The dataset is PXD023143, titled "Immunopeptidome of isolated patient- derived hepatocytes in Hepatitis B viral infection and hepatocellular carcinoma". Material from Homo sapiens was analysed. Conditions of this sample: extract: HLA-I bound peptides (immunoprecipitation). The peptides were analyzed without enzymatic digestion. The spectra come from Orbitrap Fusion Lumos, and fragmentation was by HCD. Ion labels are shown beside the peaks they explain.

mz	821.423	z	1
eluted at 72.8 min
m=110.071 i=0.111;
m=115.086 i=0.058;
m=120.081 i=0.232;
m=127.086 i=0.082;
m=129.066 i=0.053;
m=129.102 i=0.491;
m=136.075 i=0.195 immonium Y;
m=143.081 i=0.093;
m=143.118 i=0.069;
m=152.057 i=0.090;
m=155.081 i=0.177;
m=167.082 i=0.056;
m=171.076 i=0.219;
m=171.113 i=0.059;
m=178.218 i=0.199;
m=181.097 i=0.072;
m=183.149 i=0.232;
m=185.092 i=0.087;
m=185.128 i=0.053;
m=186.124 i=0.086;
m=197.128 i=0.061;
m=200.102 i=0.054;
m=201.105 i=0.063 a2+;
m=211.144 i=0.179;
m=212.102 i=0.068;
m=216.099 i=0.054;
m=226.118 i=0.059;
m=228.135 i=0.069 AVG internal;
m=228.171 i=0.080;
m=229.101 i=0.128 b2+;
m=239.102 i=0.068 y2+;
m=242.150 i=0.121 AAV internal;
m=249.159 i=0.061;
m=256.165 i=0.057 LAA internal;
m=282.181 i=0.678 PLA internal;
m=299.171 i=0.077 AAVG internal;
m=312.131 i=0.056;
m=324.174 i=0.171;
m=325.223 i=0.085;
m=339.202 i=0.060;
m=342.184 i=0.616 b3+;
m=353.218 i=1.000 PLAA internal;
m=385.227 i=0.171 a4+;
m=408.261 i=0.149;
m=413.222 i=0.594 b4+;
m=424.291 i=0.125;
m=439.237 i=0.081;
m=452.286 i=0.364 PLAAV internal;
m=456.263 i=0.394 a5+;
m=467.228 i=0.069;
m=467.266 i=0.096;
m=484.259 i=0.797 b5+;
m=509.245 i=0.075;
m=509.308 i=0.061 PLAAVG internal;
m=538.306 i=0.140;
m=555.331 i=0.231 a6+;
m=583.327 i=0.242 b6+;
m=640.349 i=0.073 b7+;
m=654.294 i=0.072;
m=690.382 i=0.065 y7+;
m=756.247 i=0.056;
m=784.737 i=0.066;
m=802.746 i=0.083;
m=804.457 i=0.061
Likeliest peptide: MPLAAVGY
Probability correct: 99%
Bond coverage: 7 of 7; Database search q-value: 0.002; From protein: Angio-associated migratory cell protein (AAMP, Q13685); Position in protein: 329-336; Protein's organism: Homo sapiens